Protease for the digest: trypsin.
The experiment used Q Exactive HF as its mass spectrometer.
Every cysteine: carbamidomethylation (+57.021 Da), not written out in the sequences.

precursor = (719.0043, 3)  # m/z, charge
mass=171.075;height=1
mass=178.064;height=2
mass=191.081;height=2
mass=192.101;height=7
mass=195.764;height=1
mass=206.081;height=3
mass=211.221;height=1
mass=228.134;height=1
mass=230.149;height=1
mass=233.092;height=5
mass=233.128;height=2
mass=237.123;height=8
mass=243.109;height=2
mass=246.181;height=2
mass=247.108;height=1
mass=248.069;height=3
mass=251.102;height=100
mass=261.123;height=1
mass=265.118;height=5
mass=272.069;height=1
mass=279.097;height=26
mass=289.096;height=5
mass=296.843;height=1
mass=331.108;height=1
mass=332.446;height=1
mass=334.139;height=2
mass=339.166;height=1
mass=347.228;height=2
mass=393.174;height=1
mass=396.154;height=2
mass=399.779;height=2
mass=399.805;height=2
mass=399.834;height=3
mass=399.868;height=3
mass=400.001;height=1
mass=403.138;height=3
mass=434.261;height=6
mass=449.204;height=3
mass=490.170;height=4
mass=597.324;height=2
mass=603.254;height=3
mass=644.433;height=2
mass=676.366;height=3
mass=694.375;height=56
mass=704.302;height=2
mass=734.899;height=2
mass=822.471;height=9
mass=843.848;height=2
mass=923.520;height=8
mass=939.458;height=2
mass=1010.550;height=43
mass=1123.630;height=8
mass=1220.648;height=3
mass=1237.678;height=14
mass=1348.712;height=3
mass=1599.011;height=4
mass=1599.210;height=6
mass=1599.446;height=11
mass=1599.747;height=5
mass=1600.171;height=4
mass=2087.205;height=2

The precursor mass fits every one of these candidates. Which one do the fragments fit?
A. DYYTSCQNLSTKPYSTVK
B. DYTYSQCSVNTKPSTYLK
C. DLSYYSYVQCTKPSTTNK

Choice A, DYYTSCQNLSTKPYSTVK.

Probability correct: 0.99
Fragment matches: 228.13 -> internal NL; 230.15 -> internal TK; 233.13 -> internal PY-CO; 237.12 -> internal YT-CO; 243.11 -> internal QN; 246.18 -> y2; 247.11 -> internal YT-H2O; 248.07 -> internal SC; 251.10 -> a2; 261.12 -> internal PY; 265.12 -> internal YT; 279.10 -> b2; 289.10 -> internal CQ; 347.23 -> y3; 403.14 -> internal CQN; 434.26 -> y4; 449.20 -> internal PYST; 490.17 -> internal SCQN; 597.32 -> y5; 676.37 -> y6-H2O; 694.38 -> y6; 822.47 -> y7; 923.52 -> y8; 1010.55 -> y9; 1123.63 -> y10; 1220.65 -> y11-NH3; 1237.68 -> y11; 1348.71 -> y12-NH3